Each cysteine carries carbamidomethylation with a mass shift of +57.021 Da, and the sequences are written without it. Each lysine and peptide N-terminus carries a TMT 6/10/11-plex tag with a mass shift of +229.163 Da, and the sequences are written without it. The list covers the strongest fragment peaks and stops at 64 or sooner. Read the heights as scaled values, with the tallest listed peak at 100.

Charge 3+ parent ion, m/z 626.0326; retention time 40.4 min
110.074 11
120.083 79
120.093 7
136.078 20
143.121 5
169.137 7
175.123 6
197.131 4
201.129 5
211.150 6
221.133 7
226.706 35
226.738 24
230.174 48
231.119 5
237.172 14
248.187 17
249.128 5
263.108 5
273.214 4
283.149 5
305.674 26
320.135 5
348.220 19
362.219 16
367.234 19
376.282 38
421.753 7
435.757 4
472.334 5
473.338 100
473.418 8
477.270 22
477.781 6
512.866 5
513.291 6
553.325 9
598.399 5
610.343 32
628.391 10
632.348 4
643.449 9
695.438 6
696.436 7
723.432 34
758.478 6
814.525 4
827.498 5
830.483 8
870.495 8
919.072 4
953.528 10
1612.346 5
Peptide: HWGIFTFDGLPK - 99%
Modified residues: only the fixed ones | Chemical formula: C86[13C]8H136N18[15N]2O20 | Mass error: +16.6 ppm | Bond coverage: 9 of 11
Fragment ions: y1 +K = 376.28 | y2 +P = 473.34 | y2²⁺ = 237.17 | y4 +GL = 643.45 | y5 +D = 758.48 | b1 +H = 367.23 | b2 +W = 553.33 | b3 +G = 610.34 | b3²⁺ = 305.67 | b4 +I = 723.43 | b4²⁺ = 362.22 | b5 +F = 870.50 | b5²⁺ = 435.76 | b6-H2O = 953.53 | b6-H2O²⁺ = 477.27 | a4 = 695.44 | int(LP) = 211.15 | int(FT-CO) = 221.13 | int(FT-H2O) = 231.12 | int(FT) = 249.13 | int(FD) = 263.11 | int(FDG) = 320.14 | imm(H) = 110.07 | imm(F) = 120.08 | tag ion = 230.17

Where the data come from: The biological source of the sample is Arabidopsis thaliana. Digestion enzyme: trypsin. Tandem mass spectra were obtained on Q Exactive by means of HCD fragmentation.